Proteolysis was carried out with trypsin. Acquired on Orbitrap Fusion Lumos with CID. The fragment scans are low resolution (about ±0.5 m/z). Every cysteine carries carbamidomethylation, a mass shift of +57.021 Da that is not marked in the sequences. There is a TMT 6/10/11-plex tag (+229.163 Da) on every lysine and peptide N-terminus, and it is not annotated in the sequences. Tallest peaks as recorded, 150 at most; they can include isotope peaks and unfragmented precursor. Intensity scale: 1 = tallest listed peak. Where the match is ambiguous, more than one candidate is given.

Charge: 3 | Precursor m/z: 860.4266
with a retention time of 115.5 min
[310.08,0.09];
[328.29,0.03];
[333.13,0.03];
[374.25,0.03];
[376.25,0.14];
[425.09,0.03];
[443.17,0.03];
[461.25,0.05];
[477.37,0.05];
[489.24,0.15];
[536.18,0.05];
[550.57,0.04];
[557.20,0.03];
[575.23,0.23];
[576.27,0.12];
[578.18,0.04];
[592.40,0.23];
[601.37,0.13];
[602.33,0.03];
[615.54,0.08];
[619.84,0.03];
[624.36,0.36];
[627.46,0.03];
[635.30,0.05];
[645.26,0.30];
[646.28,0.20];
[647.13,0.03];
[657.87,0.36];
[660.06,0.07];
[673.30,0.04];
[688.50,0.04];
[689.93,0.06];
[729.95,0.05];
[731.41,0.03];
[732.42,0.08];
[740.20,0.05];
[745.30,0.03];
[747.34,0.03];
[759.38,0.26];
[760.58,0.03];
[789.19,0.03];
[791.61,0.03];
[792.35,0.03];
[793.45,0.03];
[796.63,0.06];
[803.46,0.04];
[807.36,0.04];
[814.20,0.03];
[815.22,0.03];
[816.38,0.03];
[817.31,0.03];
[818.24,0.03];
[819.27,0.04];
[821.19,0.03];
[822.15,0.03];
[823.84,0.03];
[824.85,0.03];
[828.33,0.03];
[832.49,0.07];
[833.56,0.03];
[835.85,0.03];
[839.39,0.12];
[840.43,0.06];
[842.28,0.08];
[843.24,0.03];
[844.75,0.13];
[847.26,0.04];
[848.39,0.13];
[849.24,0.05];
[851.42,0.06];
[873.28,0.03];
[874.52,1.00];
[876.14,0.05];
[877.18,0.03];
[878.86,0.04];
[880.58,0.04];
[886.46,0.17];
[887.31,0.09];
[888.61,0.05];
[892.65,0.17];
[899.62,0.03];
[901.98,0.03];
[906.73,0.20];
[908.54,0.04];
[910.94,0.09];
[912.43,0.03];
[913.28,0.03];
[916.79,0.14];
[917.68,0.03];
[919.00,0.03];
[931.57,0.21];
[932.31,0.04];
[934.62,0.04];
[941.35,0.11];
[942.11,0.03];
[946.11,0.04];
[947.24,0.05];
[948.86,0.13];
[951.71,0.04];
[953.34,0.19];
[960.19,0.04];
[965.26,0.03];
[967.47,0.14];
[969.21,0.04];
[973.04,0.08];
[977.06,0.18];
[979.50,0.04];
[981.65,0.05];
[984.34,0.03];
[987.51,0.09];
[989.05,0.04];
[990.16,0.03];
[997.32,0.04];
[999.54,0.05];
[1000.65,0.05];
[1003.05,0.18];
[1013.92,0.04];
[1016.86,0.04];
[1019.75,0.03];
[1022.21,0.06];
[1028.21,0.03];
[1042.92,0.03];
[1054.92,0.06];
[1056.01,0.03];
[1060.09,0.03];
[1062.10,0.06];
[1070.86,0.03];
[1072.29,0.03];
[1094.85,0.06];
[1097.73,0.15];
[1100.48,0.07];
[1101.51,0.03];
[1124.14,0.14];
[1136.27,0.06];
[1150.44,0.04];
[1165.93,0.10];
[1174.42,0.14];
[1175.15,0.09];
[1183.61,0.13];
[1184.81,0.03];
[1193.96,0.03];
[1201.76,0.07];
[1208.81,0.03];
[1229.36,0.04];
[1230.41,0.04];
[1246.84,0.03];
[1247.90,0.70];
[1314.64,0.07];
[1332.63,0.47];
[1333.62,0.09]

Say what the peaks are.
333.13: y3 | 461.25: y4 | 575.23: y5 | 646.28: y6 | 987.51: y9 | 624.36: y11 2+ | 1100.48: b8 | 1332.63: b10 | 967.47: b15 2+ | 1003.05: b16 2+ | 1124.14: b18 2+ | 1174.42: b19 2+ | 615.54: y11-H2O 2+ | 1183.61: b9-H2O | 657.87: b10-H2O 2+ | 759.38: y7 or b5 | 874.52: y8 or b6 | 910.94: y16 2+ or b14 2+ | 647.13: y6 iso1 | 1101.51: b8 iso1 | 1184.81: b9-H2O iso1 | 1333.62: b10 iso1

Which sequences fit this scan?
- AEMVVDPETMPYLDIANQTGR - almost certain, 99%

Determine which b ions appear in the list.
b8, b10, b15, b16, b18 and b19.

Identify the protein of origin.
NEDD8 ultimate buster 1 (Nub1, P54729), residues 201 to 221.

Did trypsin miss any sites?
No.

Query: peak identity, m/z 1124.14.
Peak at m/z 1124.14, assigned b18 2+: the first 18 residues (AEMVVDPETMPYLDIANQ), charge 2+.